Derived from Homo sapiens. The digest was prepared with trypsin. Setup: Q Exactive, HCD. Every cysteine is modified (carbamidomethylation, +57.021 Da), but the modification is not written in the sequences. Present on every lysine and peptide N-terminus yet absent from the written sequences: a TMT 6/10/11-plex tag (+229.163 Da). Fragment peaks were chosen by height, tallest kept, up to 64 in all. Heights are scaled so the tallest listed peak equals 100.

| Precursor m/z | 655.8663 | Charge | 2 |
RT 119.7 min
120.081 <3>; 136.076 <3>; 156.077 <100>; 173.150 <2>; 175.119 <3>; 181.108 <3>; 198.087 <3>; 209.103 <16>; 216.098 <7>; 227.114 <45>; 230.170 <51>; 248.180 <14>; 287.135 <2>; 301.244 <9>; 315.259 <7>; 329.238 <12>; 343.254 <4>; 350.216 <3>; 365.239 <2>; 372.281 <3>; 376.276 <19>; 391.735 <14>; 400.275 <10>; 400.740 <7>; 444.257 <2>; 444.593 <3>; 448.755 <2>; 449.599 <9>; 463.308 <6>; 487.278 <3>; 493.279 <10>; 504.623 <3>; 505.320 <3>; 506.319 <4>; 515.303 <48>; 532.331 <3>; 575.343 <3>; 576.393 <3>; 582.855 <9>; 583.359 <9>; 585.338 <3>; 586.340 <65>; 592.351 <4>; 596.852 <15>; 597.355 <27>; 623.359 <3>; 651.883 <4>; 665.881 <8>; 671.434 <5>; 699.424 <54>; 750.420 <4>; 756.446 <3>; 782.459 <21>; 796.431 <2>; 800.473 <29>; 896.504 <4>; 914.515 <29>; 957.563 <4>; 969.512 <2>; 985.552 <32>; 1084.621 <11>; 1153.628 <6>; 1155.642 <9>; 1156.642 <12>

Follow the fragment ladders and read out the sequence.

The 2+ precursor at m/z 655.8663 corresponds to a neutral mass of 1309.718 Da.

Beginning at water plus a proton (19.018), read the y ions from the C-terminus:
y1 156.077: +137.059 = H
y2 227.114: +71.037 = A
y? 796.431: +569.317 = a gap (residues unknown)
Step from the final y ion to the whole peptide (MH+): 514.29 = possibly E + R, or V + W, after taking off the terminal +229.16 (order not shown)

b series, read from the N-terminus, starting from a proton (1.007):
b1 329.238: +328.231 = V with the terminal +229.16
b2 400.275: +71.037 = A
b3 515.303: +115.028 = D
b4 586.340: +71.037 = A
b5 699.424: +113.084 = L/I
b6 800.473: +101.049 = T
b7 914.515: +114.042 = N
b8 985.552: +71.037 = A
b9 1084.621: +99.069 = V
The last b ion falls 208.09 short of MH+ minus water, which corresponds to possibly A + H (order not shown)

Match: VADALTNAVAH, calculated mass 1309.719 Da. Note that the steps do not separate L from I.

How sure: confident
Assigned peaks: y(1)+ 156.077, y(2)+ 227.114, y(8)+ 796.431, b(1)+ 329.238, b(2)+ 400.275, b(3)+ 515.303, b(4)+ 586.340, b(5)+ 699.424, b(6)+ 800.473, b(7)+ 914.515, b(8)+ 985.552, b(9)+ 1084.621, y(2)-H2O+ 209.103, b(6)-H2O+ 782.459, b(7)-H2O+ 896.504, a(1)+ 301.244, a(2)+ 372.281, a(5)+ 671.434, a(8)+ 957.563, int(TN-H2O) 198.087, int(TN) 216.098, int(TNA) 287.135, tag ion 230.170